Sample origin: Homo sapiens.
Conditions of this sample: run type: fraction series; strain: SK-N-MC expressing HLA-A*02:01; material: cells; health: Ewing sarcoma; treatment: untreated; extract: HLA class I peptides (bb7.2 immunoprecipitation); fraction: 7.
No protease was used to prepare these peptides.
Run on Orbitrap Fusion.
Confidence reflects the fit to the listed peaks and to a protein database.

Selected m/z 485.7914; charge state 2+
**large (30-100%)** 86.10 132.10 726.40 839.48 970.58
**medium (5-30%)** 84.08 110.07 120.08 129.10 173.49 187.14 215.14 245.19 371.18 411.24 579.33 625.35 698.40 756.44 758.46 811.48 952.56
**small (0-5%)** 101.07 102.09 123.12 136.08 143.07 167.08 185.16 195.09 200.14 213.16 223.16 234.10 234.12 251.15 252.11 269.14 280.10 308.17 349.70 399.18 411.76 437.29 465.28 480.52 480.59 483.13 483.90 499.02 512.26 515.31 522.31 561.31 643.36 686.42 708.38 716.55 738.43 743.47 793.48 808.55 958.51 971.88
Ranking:
#1 TILHGGFLL, probability 99%
Formula: C47H75N11O11; Calculated mass: 969.5648 Da; Intensity explained: 82%; From protein: Gem-associated protein 4 (GEMIN4, P57678); Organism: Homo sapiens
Marked peaks: 839.48 is b8, 970.58 is prec, 86.10 is imm. L/I, 726.40 is b7, 132.10 is y1, 756.44 is y7, 811.48 is a8, 187.14 is a2, 110.07 is imm. H, 698.40 is a7, 579.33 is b6, 245.19 is y2, 120.08 is imm. F, 215.14 is b2, 411.24 is b8-18(2+), 251.15 is internal LH, 465.28 is b4, 708.38 is b7-18, 399.18 is internal HGGF, 437.29 is a4, 223.16 is internal LH-28, 522.31 is b5, 561.31 is b6-18, 195.09 is internal HG, 252.11 is internal HGG, 643.36 is y6, 308.17 is internal LHG